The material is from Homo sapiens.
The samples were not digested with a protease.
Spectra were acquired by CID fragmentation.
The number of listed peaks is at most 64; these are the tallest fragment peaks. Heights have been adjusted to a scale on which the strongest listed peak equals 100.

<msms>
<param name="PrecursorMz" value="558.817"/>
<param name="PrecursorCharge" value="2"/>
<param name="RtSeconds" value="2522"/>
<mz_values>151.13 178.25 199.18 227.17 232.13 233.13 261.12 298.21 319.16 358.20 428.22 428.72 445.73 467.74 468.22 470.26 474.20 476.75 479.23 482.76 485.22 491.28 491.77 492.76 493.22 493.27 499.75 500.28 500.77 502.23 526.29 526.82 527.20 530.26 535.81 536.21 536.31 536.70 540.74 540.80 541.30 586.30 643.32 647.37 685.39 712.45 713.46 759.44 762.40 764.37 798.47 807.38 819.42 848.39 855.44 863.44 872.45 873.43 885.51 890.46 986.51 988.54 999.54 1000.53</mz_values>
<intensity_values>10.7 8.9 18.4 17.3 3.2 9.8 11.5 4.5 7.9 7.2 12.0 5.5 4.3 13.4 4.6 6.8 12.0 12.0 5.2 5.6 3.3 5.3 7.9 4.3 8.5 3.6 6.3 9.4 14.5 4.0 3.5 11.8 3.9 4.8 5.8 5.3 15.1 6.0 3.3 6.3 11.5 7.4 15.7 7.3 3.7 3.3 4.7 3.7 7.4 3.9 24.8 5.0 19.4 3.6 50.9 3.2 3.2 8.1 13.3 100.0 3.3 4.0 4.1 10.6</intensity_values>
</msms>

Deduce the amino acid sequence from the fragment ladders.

Precursor m/z 558.817, charge 2+, neutral mass 1115.619 Da.

Take water plus a proton (19.018) as the start and read the y series from the C-terminus:
y2 232.13: +213.11 = possibly G + R, or N + V (order not shown)
y3 319.16: +87.03 = S
y ion 647.37: +328.21 = an open gap
y ion 762.40: +115.03 = D
y ion 819.42: +57.02 = G
y ion 890.46: +71.04 = A
Intact peptide (MH+) less the final y ion: 226.17 = tentatively L/I + L/I

b ladder, read from the N-terminal end, beginning with a proton (1.007):
b2 227.17: +226.16 = tentatively L/I + L/I
b3 298.21: +71.04 = A
b5 470.26: +172.05 = possibly D + G (order not shown)
b7 685.39: +215.13 = possibly K + S (order not shown)
b8 798.47: +113.08 = L/I
b9 885.51: +87.04 = S
b10 999.54: +114.03 = N
Subtract the last b ion from the whole peptide (MH+, less water): 99.08 = V

These steps get as far as <226.16>AGD<215.13>LSNV, leaving the gaps open. Each L may be isoleucine.

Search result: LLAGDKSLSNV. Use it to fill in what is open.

The gap of 226.16 is LL, calculated 226.168.
The gap of 215.13 is KS, calculated 215.127.
Its calculated mass is 1115.619 Da, and the precursor gives 1115.619.

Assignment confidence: 99%
Explained peaks:
m/z 890.46: y9
m/z 798.47: b8
m/z 819.42: y8
m/z 199.18: a2
m/z 227.17: b2
m/z 885.51: b9
m/z 500.28: b10^2
m/z 873.43: y9-17
m/z 319.16: y3
m/z 491.77: b10-17^2
m/z 762.40: y7
m/z 647.37: y6
m/z 470.26: b5
m/z 491.28: b10-18^2
m/z 298.21: b3
m/z 445.73: y9^2
m/z 999.54: b10
m/z 685.39: b7
m/z 493.27: y10-18^2
m/z 986.51: y10-17
m/z 872.45: y9-18
m/z 232.13: y2